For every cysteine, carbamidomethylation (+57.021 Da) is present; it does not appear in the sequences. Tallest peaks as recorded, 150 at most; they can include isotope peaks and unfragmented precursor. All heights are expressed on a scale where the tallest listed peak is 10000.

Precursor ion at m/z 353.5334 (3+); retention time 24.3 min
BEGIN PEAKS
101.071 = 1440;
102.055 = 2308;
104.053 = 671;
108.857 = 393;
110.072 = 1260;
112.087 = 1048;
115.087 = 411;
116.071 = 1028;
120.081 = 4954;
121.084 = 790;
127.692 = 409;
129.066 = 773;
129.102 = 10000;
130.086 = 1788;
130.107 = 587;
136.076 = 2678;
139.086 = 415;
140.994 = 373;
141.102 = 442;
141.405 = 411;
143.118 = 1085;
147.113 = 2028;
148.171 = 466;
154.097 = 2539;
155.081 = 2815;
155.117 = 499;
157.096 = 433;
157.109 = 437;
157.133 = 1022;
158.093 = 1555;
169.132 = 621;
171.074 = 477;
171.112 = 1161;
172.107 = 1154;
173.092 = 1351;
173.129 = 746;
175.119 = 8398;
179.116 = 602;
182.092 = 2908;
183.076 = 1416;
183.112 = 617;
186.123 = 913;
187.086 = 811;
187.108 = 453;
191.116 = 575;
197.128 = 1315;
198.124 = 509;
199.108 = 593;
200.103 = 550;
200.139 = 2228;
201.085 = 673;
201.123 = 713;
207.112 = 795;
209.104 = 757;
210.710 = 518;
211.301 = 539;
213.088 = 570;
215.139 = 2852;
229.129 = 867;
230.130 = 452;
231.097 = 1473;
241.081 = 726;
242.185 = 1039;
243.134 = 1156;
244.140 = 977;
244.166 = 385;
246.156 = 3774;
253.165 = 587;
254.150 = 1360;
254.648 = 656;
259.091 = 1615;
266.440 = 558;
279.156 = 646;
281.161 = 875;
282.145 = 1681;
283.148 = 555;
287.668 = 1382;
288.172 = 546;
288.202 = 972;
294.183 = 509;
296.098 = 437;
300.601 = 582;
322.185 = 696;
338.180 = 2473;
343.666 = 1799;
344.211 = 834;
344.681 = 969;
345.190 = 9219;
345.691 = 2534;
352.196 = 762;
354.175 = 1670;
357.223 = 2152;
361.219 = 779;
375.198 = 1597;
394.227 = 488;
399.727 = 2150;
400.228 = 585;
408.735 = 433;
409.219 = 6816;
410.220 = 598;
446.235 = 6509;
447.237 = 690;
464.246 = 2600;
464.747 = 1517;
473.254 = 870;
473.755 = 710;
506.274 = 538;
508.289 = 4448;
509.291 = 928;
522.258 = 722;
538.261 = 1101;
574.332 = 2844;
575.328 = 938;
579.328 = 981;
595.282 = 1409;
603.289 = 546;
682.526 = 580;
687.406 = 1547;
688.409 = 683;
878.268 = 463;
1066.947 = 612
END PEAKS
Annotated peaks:
y1 175.119
y2 246.156
y3 375.198
y4 446.235
y5 574.332
y5++ 287.668
y6++ 344.211
y7++ 408.735
y8++ 473.254
b2 243.134
y1-H2O 157.109
y1-NH3 158.093
y2-NH3 229.129
y5-NH3++ 279.156
y7-H2O++ 399.727
y8-H2O++ 464.246
a2 215.139
immonium E 102.055
immonium R-NH3 112.087
y5++ 13C 288.172
y7-H2O++ 13C 400.228
y4 13C 447.237
y8-H2O++ 13C 464.747
y8++ 13C 473.755
Interpretation: IEELKAEAR
Match confidence: almost certain, 99%
Next best: none
Monoisotopic mass: 1057.5768 Da; Precursor error: +1.5 ppm; Explained intensity: 27%; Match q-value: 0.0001; Protein: Uncharacterized protein (AXG93_3884s1330, A0A176W9H4); Precursor neutral mass: 1057.578 Da

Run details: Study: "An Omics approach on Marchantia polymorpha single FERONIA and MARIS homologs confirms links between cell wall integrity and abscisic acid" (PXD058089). The sample analysed here came from Marchantia polymorpha. Experimental condition: run type: fraction series; material: thallus with rhizoids; pooled conditions: Tak-1, Tak-2, Mpfer-1, Mpmri-1; extract: strong cation exchange fractionation; fraction: SCX fraction 8. The protein sample was treated with trypsin for digestion. Spectra were recorded on Q Exactive Plus using HCD fragmentation.